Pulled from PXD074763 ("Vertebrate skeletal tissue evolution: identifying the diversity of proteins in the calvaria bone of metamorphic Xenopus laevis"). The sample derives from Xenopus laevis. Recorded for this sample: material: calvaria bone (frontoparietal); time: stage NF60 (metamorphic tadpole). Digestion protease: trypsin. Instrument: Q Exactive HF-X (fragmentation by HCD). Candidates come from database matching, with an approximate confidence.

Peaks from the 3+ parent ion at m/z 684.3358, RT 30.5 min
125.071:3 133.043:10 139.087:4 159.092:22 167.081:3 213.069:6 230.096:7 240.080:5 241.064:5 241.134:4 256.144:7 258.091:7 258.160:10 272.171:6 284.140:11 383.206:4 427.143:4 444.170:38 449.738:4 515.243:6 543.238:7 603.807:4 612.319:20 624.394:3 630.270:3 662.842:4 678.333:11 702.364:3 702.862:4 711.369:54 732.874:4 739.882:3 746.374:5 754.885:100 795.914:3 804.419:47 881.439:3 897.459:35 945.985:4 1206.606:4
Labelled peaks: y2 at 272.17, y5 at 624.39, y7 2+ at 449.74, y10 2+ at 612.32, y11 2+ at 662.84, y12 2+ at 711.37, y13 2+ at 754.89, y14 2+ at 804.42, y15 2+ at 897.46, y16 2+ at 945.99, b2 at 258.09, b3 at 444.17, b4 at 543.24, b5 at 630.27, y7-NH3 at 881.44, y10-NH3 at 1206.61, y10-NH3 2+ at 603.81, y12-H2O 2+ at 702.36, y12-NH3 2+ at 702.86, y13-NH3 2+ at 746.37, b2-H2O at 240.08, a1 at 133.04, a2 at 230.10, a4 at 515.24, precursor-H2O 3+ at 678.33, PW-CO internal at 256.14, PW internal at 284.14, PWV internal at 383.21, imm(W) at 159.09
Putative peptide: C[+57.0215]PWVSPTPVENC[+57.0215]PVRPR
Posterior probability: 99%
PTMs: carbamidomethylation on C1 and carbamidomethylation on C12; Molecular formula: C89H139N27O25S2; Calculated mass: 2049.9877 Da; Bond coverage: 10 of 16; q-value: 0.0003; Observed mass: 2049.986 Da; Residues the ladder does not order: P8-E10, N11-C12, P13-R15, P16-R17